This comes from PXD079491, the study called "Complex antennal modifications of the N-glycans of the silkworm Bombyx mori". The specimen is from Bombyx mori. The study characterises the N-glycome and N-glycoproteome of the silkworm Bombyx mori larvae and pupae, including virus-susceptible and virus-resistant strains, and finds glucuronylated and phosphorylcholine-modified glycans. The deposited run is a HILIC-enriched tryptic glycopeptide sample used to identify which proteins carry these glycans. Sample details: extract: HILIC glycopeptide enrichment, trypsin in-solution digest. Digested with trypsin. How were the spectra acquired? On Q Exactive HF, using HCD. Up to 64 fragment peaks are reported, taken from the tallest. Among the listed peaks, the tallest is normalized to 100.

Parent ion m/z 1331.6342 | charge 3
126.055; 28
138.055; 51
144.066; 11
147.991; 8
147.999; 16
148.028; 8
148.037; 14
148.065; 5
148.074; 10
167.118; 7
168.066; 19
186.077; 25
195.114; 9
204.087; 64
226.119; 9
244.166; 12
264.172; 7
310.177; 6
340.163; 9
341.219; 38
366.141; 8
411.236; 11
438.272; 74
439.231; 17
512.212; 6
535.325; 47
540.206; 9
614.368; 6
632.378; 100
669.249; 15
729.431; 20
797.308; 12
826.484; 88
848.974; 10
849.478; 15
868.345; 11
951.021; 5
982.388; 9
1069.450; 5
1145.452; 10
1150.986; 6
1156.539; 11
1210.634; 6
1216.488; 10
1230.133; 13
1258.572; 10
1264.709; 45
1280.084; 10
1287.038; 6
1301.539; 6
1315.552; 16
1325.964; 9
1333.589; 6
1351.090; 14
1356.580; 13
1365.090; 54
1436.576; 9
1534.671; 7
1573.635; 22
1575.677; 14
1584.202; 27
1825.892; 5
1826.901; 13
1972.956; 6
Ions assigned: nothing assigned
Top candidate: none found